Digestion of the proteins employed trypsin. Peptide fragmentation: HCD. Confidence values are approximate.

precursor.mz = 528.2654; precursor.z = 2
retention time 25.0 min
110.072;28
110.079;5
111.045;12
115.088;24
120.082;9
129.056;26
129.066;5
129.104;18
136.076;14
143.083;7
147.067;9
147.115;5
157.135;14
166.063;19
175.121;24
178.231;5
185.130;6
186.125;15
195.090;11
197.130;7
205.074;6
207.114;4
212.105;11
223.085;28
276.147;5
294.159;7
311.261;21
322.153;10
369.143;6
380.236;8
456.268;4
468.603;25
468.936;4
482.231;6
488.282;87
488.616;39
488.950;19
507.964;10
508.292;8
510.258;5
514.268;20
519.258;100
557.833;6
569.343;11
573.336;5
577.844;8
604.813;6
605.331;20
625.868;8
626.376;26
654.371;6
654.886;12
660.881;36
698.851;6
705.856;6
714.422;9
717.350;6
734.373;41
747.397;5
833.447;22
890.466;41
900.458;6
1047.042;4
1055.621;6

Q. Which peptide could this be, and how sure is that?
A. [+27.9949]-HGVESTLER (fairly high)

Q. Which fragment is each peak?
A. 110.072: Imm-H; 166.063: b1; 175.121: y1; 195.090: a2; 205.074: b2-18; 223.085: b2; 294.159: a3; 322.153: b3; 519.258: parent-18^2+; 605.331: y5; 717.350: y6-17; 734.373: y6; 833.447: y7; 890.466: y8

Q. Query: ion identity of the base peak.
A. The ion parent-18^2+ accounts for m/z 519.258: the whole peptide after loss of water.

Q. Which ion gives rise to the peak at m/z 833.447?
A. At m/z 833.447 the ion is y7, which denotes the last 7 residues (VESTLER), charge 1+.